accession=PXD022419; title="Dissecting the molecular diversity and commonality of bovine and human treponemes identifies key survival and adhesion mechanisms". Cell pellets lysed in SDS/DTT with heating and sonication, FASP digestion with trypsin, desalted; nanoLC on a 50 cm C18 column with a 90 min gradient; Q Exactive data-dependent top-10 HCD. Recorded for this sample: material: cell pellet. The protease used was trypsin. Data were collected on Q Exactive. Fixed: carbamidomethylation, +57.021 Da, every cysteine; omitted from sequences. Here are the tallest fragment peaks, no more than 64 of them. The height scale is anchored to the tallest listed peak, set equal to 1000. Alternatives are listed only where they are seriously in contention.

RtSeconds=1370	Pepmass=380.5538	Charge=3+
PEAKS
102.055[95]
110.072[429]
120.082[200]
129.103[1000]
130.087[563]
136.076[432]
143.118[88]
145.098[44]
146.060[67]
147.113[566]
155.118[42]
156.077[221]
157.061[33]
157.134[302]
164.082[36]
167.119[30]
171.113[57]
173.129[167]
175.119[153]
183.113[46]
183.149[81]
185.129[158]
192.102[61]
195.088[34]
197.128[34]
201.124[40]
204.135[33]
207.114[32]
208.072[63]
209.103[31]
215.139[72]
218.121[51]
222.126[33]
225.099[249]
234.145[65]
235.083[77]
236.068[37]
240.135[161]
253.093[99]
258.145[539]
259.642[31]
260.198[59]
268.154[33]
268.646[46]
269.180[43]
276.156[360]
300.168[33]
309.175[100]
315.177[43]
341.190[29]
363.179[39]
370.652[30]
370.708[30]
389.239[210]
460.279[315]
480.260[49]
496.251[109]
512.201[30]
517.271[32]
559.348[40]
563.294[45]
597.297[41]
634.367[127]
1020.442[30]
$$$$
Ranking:
- DHKVTVALEK (prob. 99%)
Modifications: none | Chemical formula: C50H86N14O16 | Precursor error: +4.3 ppm | Explained intensity: 66% | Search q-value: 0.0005 | Protein: Putative peptidase (ygeY, A0A0B7GUD4) | Observed mass: 1138.640 Da | Residues the ladder does not order: D1-H2, K3-V4
Annotated peaks:
102.06,immonium E
110.07,immonium H
129.10,y1-18
130.09,y1-17
143.12,int VA-28
147.11,y1
157.13,int AL-28
171.11,int VA
173.13,int VT-28
183.11,int VT-18
185.13,int AL
201.12,int VT
222.13,y4-17^2
225.10,a2
235.08,b2-18
253.09,b2
258.15,y2-18
276.16,y2
363.18,b3-18
389.24,y3
460.28,y4
480.26,b4
559.35,y5
563.29,b5-18